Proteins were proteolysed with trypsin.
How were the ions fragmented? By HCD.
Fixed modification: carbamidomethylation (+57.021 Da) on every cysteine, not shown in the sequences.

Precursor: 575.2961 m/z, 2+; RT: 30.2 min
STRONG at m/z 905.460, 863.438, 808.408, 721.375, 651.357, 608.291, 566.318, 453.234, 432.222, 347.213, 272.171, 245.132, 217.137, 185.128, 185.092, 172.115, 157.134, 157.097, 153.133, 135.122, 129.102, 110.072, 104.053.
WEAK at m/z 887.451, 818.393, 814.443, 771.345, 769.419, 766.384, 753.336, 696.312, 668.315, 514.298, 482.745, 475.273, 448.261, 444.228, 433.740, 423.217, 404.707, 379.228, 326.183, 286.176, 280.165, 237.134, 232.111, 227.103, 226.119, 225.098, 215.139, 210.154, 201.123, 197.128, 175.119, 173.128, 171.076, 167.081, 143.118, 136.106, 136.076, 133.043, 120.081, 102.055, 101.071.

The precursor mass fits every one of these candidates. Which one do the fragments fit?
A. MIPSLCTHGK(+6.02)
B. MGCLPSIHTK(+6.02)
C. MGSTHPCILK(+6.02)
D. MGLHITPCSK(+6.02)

Answer: A
Number of matched b and y ions: 11 for A, 1 for B, 1 for C and 1 for D.

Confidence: confident, 99%
Labelled peaks:
104.053: Imm-M
110.072: Imm-H
133.043: Imm-C(cam)
135.122: y1-H2O+
136.106: y1-NH3+
153.133: y1+
157.097: int PS-CO
167.081: int PS-H2O
173.128: int SL-CO
185.092: int PS
201.123: int SL
210.154: y2+
217.137: a2+
245.132: b2+
347.213: y3+
404.707: y7++
444.228: y8-H2O++
448.261: y4+
453.234: y8++
608.291: y5+
696.312: int PSLCTH
721.375: y6+
808.408: y7+
887.451: y8-H2O+
905.460: y8+